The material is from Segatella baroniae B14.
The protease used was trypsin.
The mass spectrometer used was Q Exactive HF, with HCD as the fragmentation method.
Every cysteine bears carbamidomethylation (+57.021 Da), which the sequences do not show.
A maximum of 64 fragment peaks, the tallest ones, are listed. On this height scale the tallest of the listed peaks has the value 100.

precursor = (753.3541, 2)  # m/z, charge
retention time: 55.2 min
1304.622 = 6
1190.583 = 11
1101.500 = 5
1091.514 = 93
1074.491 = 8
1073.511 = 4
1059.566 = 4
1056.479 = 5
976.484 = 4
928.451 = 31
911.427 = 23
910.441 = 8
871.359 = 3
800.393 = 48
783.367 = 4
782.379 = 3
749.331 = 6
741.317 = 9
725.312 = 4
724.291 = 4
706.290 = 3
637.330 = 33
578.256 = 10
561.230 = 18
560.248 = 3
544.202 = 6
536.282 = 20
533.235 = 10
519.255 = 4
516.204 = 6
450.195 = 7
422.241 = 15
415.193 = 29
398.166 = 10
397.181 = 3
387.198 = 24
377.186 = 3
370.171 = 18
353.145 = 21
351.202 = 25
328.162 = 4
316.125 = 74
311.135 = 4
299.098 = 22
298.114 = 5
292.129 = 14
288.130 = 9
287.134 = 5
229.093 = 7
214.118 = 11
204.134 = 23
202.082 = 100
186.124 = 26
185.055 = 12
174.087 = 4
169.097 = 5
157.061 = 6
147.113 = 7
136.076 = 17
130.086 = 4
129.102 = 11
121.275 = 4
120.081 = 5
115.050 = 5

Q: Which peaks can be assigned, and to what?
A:
imm. F 120.081
y1-H2O 129.102
y1-NH3 130.086
imm. Y 136.076
y1 147.113
a2 174.087
b2-NH3 185.055
y2-H2O 186.124
b2 202.082
y2 204.134
internal NV 214.118
internal NN 229.093
internal TNA 287.134
a3 288.130
internal YQ 292.129
b3-H2O 298.114
b3-NH3 299.098
b3 316.125
internal NNV 328.162
y3 351.202
a4 387.198
b4-H2O 397.181
b4-NH3 398.166
b4 415.193
y4 422.241
internal YTNA 450.195
y5-NH3 519.255
y5 536.282
b5-H2O 560.248
b5-NH3 561.230
b5 578.256
y6 637.330
y7-H2O 782.379
y7-NH3 783.367
y7 800.393
y8-H2O 910.441
y8-NH3 911.427
y8 928.451
y9-H2O 1073.511
y9-NH3 1074.491
y9 1091.514
y10 1190.583
y11 1304.622

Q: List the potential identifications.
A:
1. SNNVYQYTNAFGK, probability 0.99

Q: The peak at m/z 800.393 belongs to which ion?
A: The peak at m/z 800.393 comes from y7, that is, the last 7 residues (YTNAFGK), charge 1+.